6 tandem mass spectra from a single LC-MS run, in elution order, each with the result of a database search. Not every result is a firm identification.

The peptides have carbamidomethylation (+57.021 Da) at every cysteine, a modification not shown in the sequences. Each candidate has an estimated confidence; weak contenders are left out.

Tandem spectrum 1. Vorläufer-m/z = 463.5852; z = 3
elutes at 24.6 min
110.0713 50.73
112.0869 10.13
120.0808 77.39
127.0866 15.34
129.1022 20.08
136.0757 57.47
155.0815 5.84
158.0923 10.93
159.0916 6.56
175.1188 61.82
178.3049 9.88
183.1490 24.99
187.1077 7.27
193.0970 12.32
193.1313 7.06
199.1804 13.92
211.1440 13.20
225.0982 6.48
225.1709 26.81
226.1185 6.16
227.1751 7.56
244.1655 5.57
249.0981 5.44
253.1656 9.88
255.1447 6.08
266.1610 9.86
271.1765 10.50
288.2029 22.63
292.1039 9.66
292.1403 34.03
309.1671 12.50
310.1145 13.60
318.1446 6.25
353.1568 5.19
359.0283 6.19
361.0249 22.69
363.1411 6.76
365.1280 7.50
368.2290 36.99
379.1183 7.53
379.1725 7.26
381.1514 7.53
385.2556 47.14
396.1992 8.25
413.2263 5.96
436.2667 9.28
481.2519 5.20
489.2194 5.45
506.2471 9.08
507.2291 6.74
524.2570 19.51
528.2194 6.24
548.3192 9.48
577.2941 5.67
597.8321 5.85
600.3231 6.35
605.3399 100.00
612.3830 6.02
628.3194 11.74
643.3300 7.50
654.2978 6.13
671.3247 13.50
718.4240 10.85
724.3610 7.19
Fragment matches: 175.1188: y1 +R, 288.2029: y2 +I, 385.2556: y3 +P, 193.1313: y3²⁺, 548.3192: y4 +Y, 605.3399: y5 +G, 718.4240: y6 +I, 309.1671: b2 +K[Carbamyl]H, 396.1992: b3 +S, 524.2570: b4 +Q, 671.3247: b5 +F, 158.0923: y1-NH3, 271.1765: y2-NH3, 368.2290: y3-NH3, 600.3231: y10-H2O²⁺, 292.1403: b2-NH3, 379.1725: b3-NH3, 506.2471: b4-H2O, 507.2291: b4-NH3, 654.2978: b5-NH3, 643.3300: a5, 183.1490: internal PI-CO, 211.1440: internal PI, 225.0982: internal HS, 318.1446: internal GYP, 353.1568: internal HSQ, 110.0713: immonium H, 112.0869: immonium R-NH3, 120.0808: immonium F, 136.0757: immonium Y
ID: K[Carbamyl]HSQFIGYPIR
Conf.: toss-up, 50%
Other contenders: [Carbamyl]-KHSQFIGYPIR, long shot, 35%
Same sequence; the site is what is uncertain.

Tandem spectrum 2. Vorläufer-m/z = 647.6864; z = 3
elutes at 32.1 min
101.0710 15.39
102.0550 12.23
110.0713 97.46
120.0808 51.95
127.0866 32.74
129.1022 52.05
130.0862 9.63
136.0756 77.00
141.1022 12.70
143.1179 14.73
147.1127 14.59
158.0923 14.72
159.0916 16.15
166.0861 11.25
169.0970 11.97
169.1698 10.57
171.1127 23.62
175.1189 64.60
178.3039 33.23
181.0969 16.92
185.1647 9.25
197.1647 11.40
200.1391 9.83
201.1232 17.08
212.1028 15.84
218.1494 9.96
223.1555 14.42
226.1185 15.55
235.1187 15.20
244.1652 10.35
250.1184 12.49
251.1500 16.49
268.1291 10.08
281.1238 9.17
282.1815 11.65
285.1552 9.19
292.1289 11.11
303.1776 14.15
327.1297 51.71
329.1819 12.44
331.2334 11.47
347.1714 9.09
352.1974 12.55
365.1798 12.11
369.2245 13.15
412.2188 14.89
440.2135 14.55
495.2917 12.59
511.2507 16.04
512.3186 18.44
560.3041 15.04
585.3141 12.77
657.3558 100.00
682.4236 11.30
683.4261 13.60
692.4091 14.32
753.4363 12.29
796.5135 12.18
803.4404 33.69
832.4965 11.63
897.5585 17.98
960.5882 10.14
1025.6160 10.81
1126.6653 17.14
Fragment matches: 147.1127: y1 +K, 218.1494: y2 +A, 331.2334: y3 +L, 560.3041: y6 +GGD, 657.3558: y7 +P, 329.1819: y7²⁺, 512.3186: b5, 803.4404: b7 +YQ, 129.1022: y1-H2O, 130.0862: y1-NH3, 200.1391: y2-H2O, 201.1232: y2-NH3, 495.2917: b5-NH3, 212.1028: internal PGG, 285.1552: internal GIN, 327.1297: internal PGGD, 440.2135: internal PGGDL, 511.2507: internal PGGDLA, 101.0710: immonium Q, 136.0756: immonium Y
ID: KVGINYQPPTSVPGGDLAK
Conf.: very likely, 90%
Modified residues: none
Monoisotopic mass: 1940.0367 Da
Explained intensity: 39%
Bond coverage: 7 of 18
From protein: Tubulin alpha chain (O3P69_017423, A0AAW0TYU5)

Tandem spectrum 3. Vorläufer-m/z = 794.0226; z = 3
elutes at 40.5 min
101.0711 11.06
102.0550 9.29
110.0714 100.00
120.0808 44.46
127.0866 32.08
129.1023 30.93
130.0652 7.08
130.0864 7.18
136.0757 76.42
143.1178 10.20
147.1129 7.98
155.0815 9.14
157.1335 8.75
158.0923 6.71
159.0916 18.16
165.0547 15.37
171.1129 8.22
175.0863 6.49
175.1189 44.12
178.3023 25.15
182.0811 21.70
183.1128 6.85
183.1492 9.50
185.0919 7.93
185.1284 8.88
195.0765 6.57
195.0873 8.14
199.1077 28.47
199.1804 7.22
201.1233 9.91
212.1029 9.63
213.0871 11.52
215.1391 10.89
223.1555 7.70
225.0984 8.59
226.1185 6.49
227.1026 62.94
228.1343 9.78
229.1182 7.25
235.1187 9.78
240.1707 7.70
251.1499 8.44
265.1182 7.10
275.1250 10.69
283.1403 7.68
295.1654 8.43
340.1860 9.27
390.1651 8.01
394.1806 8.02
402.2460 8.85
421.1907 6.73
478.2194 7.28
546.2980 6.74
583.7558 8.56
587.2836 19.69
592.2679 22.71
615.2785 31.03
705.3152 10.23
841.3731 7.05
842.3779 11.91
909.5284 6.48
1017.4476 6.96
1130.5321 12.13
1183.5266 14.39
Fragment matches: 182.0811: y1 +Y, 295.1654: y2 +L, 155.0815: b2 +GP, 478.2194: b4 +WH, 615.2785: b5 +H, 841.3731: b7 +PE, 421.1907: b7²⁺, 1183.5266: b10 +IDN, 592.2679: b10²⁺, 705.3152: b12²⁺ +PE, 583.7558: b10-NH3²⁺, 127.0866: a2, 587.2836: a5, 340.1860: internal PEI, 390.1651: internal PEY, 102.0550: immonium E, 110.0714: immonium H, 136.0757: immonium Y, 159.0916: immonium W
ID: GPWHHPEIDNPEYTADPELY
Conf.: very likely, 90%
Modified residues: none
Monoisotopic mass: 2379.0444 Da
Explained intensity: 42%
Bond coverage: 8 of 19

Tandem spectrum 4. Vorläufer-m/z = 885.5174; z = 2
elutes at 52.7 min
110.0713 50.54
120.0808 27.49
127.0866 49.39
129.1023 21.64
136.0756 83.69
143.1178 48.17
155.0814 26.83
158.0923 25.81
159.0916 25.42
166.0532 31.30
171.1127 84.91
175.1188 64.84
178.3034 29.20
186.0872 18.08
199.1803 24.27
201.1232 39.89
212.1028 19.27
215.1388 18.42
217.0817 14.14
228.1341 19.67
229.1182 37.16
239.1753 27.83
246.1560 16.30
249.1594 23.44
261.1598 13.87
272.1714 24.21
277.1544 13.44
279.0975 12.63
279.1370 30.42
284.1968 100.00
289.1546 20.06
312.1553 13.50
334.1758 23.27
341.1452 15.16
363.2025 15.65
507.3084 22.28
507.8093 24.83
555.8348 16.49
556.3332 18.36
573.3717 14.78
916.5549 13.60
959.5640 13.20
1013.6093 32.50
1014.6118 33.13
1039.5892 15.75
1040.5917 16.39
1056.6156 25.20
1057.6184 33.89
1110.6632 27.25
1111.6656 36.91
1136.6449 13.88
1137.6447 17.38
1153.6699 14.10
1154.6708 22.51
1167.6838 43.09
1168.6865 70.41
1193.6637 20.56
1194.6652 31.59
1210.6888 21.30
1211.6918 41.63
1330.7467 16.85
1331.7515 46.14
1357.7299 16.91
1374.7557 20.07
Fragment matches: none made
ID: unidentified

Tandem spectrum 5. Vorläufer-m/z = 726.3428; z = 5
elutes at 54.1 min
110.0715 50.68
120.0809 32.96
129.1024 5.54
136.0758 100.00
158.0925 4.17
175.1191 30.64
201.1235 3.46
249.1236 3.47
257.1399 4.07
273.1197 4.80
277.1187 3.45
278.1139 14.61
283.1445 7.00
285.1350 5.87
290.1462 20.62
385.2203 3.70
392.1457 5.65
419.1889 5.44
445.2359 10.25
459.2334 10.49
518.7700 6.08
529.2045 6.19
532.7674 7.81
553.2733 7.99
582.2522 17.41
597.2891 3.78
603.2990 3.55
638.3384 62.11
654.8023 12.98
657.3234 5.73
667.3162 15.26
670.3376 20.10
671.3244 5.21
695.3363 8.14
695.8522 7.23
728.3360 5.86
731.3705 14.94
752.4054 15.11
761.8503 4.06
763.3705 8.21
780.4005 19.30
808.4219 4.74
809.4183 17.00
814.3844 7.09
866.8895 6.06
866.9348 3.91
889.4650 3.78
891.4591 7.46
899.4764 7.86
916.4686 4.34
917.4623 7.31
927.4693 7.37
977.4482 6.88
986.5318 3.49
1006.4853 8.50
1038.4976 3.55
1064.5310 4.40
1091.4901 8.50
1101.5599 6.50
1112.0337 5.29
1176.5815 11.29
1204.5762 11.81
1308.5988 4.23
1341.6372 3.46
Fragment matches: 175.1191: y1 +R, 290.1462: y2 +D, 419.1889: y3 +E, 582.2522: y4 +Y, 695.3363: y5 +L, 808.4219: y6 +L, 670.3376: y10²⁺, 763.3705: y12²⁺ +AD, 278.1139: b3 +GGY, 977.4482: b9, 1091.4901: b10 +N, 1204.5762: b11 +I, 1341.6372: b12 +H, 671.3244: b12²⁺, 866.8895: b15²⁺ +FED, 158.0925: y1-NH3, 273.1197: y2-NH3, 891.4591: y7-CH4SO, 1006.4853: y8-CH4SO, 638.3384: y10-CH4SO²⁺, 731.3705: y12-CH4SO²⁺, 1176.5815: a11, 249.1236: internal FE-CO, 257.1399: internal HF-CO, 277.1187: internal FE, 285.1350: internal HF, 385.2203: internal DIR, 392.1457: internal FED, 529.2045: internal HFED, 553.2733: internal PSRPD, 667.3162: internal PSRPDN, 110.0715: immonium H, 120.0809: immonium F, 136.0758: immonium Y
ID: GGYFPSRPDNIHFEDVDGVADIRDM[Oxidation]LLYEDR
Conf.: very likely, 90%
Modified residues: oxidation on M25
Monoisotopic mass: 3626.6736 Da
Explained intensity: 71%
Bond coverage: 14 of 30
From protein: Tyrosinase copper-binding domain-containing protein (O3P69_015327, A0AAW0T520)

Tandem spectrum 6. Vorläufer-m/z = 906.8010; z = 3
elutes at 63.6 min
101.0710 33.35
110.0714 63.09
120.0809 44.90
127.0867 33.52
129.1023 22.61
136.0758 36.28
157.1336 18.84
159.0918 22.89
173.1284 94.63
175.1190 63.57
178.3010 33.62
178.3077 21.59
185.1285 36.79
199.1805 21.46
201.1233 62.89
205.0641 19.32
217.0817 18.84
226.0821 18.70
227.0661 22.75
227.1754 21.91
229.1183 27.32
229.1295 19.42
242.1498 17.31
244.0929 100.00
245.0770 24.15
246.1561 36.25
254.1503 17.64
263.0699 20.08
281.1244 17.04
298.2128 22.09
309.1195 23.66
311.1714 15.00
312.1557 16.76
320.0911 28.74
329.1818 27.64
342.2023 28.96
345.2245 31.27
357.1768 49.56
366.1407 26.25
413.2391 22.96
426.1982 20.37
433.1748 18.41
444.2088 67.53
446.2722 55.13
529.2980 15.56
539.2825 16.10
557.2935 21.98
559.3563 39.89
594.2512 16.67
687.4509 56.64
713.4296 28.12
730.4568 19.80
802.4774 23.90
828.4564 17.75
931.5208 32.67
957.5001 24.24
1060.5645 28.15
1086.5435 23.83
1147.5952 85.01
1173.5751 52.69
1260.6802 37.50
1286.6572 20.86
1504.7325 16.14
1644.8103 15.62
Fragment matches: none made
ID: no reliable match

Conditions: Organism(s): Scylla paramamosain. The digestion used trypsin. Tandem mass spectra were obtained on Orbitrap Fusion Lumos by means of HCD fragmentation.